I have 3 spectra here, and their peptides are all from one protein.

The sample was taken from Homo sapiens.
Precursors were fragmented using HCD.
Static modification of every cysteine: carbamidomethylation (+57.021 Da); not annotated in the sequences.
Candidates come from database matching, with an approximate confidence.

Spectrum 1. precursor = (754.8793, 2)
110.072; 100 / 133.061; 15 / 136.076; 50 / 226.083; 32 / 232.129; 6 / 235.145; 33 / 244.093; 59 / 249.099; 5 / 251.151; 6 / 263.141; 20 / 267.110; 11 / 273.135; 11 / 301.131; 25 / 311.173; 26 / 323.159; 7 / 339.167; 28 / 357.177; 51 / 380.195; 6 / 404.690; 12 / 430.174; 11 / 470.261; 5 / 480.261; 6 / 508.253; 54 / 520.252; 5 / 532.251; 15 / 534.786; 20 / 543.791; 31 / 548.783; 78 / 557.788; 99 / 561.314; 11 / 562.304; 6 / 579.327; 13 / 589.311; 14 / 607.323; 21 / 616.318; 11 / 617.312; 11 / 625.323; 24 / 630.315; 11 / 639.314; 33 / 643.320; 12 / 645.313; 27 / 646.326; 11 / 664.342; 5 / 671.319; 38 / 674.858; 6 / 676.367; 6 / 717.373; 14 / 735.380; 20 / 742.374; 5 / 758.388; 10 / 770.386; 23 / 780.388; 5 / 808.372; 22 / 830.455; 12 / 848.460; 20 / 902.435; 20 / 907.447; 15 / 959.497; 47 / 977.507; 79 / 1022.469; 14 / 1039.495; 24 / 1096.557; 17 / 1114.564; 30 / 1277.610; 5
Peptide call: ENLLHGALEHYVN (99%)
Assigned peaks:
110.072 immonium H
133.061 y1
136.076 immonium Y
226.083 b2-H2O
232.129 y2
235.145 internal-YV-CO
244.093 b2
249.099 internal-EH-H2O
251.151 internal-LH
263.141 internal-YV
267.110 internal-EH
273.135 internal-HY-CO
301.131 internal-HY
339.167 b3-H2O
357.177 b3
380.195 internal-LEH
430.174 internal-EHY
470.261 b4
520.252 y9++
532.251 y4
548.783 b10-H2O++
557.788 b10++
579.327 a5
589.311 b5-H2O
607.323 b5
630.315 b11-H2O++
639.314 b11++
646.326 b6-H2O
664.342 b6
717.373 b7-H2O
735.380 b7
830.455 b8-H2O
848.460 b8
902.435 y8
959.497 b9-H2O
977.507 b9
1022.469 y9-NH3
1039.495 y9
1096.557 b10-H2O
1114.564 b10

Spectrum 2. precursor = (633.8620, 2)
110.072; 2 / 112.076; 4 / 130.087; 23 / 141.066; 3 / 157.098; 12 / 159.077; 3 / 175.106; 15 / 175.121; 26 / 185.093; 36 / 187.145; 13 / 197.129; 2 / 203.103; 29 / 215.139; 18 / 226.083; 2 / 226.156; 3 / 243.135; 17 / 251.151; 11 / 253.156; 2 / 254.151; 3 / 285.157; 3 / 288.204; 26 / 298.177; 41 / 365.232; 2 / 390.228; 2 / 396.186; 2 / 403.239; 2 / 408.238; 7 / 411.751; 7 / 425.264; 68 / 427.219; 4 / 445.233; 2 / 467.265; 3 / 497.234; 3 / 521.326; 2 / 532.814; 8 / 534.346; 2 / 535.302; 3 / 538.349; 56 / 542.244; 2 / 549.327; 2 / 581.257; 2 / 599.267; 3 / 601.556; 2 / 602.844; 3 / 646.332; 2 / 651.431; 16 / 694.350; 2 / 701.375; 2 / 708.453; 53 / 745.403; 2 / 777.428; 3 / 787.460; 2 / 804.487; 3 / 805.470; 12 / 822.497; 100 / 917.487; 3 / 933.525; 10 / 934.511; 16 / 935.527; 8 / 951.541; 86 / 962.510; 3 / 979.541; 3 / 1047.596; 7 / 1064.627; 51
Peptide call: TTLENGLIHLR (99%)
Assigned peaks:
110.072 immonium H
175.106 a2
175.121 y1
185.093 b2-H2O
187.145 internal-TL-CO
197.129 internal-TL-H2O
203.103 b2
215.139 internal-TL
243.135 internal-LE
251.151 internal-IH
285.157 internal-NGL
288.204 y2
298.177 b3-H2O
403.239 y7-NH3++
408.238 y3-NH3
411.751 y7++
425.264 y3
427.219 b4-H2O
445.233 b4
467.265 y8-H2O++
521.326 y4-NH3
532.814 y9++
538.349 y4
542.244 b5-NH3
599.267 b6-NH3
651.431 y5
708.453 y6
805.470 y7-NH3
822.497 y7
933.525 y8-H2O
934.511 y8-NH3
951.541 y8
1047.596 y9-NH3
1064.627 y9

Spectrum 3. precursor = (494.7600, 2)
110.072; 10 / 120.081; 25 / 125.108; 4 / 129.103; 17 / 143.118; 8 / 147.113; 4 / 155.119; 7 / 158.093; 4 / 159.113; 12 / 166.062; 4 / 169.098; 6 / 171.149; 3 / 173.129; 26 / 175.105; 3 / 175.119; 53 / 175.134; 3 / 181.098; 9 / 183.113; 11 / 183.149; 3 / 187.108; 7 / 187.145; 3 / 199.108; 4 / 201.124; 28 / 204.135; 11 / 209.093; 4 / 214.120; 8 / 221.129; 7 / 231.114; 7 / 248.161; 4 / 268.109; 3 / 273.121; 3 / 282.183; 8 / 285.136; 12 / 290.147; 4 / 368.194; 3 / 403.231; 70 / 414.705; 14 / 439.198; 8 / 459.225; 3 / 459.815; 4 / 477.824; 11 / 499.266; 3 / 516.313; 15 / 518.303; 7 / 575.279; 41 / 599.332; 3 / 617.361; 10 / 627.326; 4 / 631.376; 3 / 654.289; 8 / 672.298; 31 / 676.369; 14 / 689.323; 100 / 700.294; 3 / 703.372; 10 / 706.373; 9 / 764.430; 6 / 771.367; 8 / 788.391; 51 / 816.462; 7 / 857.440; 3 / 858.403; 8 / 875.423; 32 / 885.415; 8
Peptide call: LSVNGDLDR (90%)
Assigned peaks:
158.093 y1-NH3
159.113 internal-SV-CO
169.098 internal-SV-H2O
173.129 a2
175.119 y1
183.113 b2-H2O
187.108 internal-SV
201.124 b2
214.120 internal-VN
273.121 y2-NH3
282.183 b3-H2O
290.147 y2
403.231 y3
575.279 y5
672.298 y6-NH3
689.323 y6
771.367 y7-NH3
788.391 y7
858.403 y8-NH3
875.423 y8

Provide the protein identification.
DNA polymerase subunit gamma-2 (POLG2, Q9UHN1).

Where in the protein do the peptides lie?
ENLLHGALEHYVN (183-195), LSVNGDLDR (336-344), TTLENGLIHLR (446-456).

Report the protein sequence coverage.
The coverage comes to 33 of 485 residues, or 7%.